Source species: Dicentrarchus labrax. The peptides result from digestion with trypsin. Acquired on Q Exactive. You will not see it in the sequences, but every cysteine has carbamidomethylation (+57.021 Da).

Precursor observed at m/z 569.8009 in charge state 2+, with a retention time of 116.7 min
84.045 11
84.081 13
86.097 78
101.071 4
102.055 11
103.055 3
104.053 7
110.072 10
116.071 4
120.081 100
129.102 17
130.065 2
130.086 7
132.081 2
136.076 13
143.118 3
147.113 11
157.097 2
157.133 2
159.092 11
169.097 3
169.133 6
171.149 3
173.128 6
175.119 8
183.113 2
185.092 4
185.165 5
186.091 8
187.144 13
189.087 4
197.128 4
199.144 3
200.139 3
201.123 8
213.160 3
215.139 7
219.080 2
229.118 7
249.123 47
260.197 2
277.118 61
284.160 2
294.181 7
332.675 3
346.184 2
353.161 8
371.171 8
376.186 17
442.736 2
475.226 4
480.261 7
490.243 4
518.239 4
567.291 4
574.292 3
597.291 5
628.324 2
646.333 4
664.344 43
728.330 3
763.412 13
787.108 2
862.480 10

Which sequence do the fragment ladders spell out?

Given a precursor m/z of 569.8009 and a charge of 2+, the neutral mass equals 1137.587 Da.

Series: y; read from: C-terminus; start: water plus a proton (19.018):
y1 147.113: +128.095 = K
y2 294.181: +147.068 = F
y3 480.261: +186.080 = W
y4 567.291: +87.030 = S
y5 664.344: +97.053 = P
y6 763.412: +99.068 = V
y7 862.480: +99.068 = V
Intact peptide (MH+) less the final y ion: 276.11 = a gap that could be E + F

The b ions, taken from the N-terminus, build up from a proton (1.007):
b2 277.118: +276.111 = a gap that could be E + F
b3 376.186: +99.068 = V

Reading, N- to C-terminus: [276.111]VVPSWFK (unresolved stretches are given as masses).

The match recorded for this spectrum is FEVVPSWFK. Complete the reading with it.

FE weighs 276.111, for the gap of 276.111.
Peptide mass: 1137.586 Da (calculated).

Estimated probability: 0.99
Assignments: 84.045 -> immonium E-H2O | 84.081 -> immonium K-NH3 | 102.055 -> immonium E | 120.081 -> immonium F | 129.102 -> y1-H2O+ | 130.086 -> y1-NH3+ | 147.113 -> y1+ | 157.097 -> int. PS-CO | 159.092 -> immonium W | 169.133 -> int. VP-CO | 171.149 -> int. VV-CO | 185.092 -> int. PS | 197.128 -> int. VP | 199.144 -> int. VV | 201.123 -> int. EV-CO | 229.118 -> int. EV | 249.123 -> a2+ | 277.118 -> b2+ | 284.160 -> int. VPS | 294.181 -> y2+ | 332.675 -> y5++ | 353.161 -> int. PSW-H2O | 371.171 -> int. PSW | 376.186 -> b3+ | 480.261 -> y3+ | 518.239 -> int. PSWF | 567.291 -> y4+ | 646.333 -> y5-H2O+ | 664.344 -> y5+ | 763.412 -> y6+ | 862.480 -> y7+